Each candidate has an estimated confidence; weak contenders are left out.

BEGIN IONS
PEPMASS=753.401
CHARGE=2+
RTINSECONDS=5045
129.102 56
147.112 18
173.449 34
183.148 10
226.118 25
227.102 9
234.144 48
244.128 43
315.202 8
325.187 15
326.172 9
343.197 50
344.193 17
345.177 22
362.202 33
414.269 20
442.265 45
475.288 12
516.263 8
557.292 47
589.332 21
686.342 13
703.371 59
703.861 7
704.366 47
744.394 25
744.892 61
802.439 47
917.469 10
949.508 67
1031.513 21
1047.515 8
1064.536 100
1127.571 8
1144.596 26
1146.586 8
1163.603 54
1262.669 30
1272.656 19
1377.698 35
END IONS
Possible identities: {"KDVVDFVNNIQSK": 0.99}
Chemical formula: C66H108N18O22
Theoretical neutral mass: 1504.7886 Da
Cleavages seen: 12 of 12
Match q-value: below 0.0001
Peak assignments: y9 (1064.536), y8 (949.508), prec-NH3(2+) (744.892), y6 (703.371), y1-H2O (129.102), y10 (1163.603), b3 (343.197), y2 (234.144), y7 (802.439), b6 (704.366), b5 (557.292), b4 (442.265), b2 (244.128), y12 (1377.698), y3 (362.202), y11 (1262.669), b10 (1144.596), b2-H2O (226.118), prec-H2O(2+) (744.394), y3-NH3 (345.177), b9 (1031.513), y5 (589.332), a4 (414.269), b11 (1272.656), y1 (147.112), y3-H2O (344.193), b3-H2O (325.187), b6-H2O (686.342), y4 (475.288), b8 (917.469), b2-NH3 (227.102), b3-NH3 (326.172), b9(2+) (516.263), b10-NH3 (1127.571), y9-NH3 (1047.515), y10-NH3 (1146.586), a3 (315.202)

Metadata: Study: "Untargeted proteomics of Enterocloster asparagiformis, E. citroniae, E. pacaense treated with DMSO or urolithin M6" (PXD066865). Conditions of this sample: material: cell lysate; treatment: vehicle (DMSO); time: 4 h. Proteins were cut into peptides with trypsin. The mass spectrometer used for acquisition was Orbitrap Fusion.